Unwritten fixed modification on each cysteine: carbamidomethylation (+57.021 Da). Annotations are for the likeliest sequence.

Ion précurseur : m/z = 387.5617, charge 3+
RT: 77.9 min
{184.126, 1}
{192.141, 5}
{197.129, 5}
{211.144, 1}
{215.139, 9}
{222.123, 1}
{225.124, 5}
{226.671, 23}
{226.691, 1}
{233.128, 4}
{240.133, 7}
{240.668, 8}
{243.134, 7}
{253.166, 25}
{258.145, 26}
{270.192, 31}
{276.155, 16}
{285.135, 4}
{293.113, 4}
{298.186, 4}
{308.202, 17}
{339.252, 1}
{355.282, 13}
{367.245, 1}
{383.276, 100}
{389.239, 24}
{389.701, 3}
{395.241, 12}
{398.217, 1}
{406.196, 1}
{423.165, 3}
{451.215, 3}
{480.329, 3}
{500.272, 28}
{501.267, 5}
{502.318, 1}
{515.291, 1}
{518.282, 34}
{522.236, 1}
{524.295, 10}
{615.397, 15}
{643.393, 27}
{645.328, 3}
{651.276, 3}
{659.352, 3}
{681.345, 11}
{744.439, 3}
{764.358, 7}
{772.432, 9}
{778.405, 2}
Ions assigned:
y2	276.155
y3	389.239
y4	518.282
y5	681.345
y6	778.405
y6²⁺	389.701
y8²⁺	524.295
b2	270.192
b3	383.276
b3²⁺	192.141
b4	480.329
b4²⁺	240.668
b5	643.393
b6	772.432
y2-H2O	258.145
y4-H2O	500.272
y8-H2O²⁺	515.291
b2-NH3	253.166
a3	355.282
a5	615.397
a6	744.439
int(LP)	211.144
int(EL-CO)	215.139
int(EL-H2O)	225.124
int(EL)	243.134
int(YE)	293.113
int(RLP)	367.245
int(YEL)	406.196
Match: IRLPYELQ(deam)K
P(correct): 99%
Competing matches: none
Mods: deamidation on Q8; Precursor mass error: +2.7 ppm; Matched intensity: 79%; Cleavages seen: 7 of 8; Protein match: Heat shock 70 kDa protein 4L (HSPA4L, O95757); Residues: 85-93; Measured neutral mass: 1159.663 Da; Stretches of unproven order: Q8-K9

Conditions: The sample is from Homo sapiens. Sample details: run type: fraction series; material: cell lysate tryptic digest; method: 2D SCX-RP UHPLC-MS/MS, long gradients; fraction: SCX 100 mM salt step. Enzymatic digestion was performed using trypsin. Precursors were fragmented using HCD.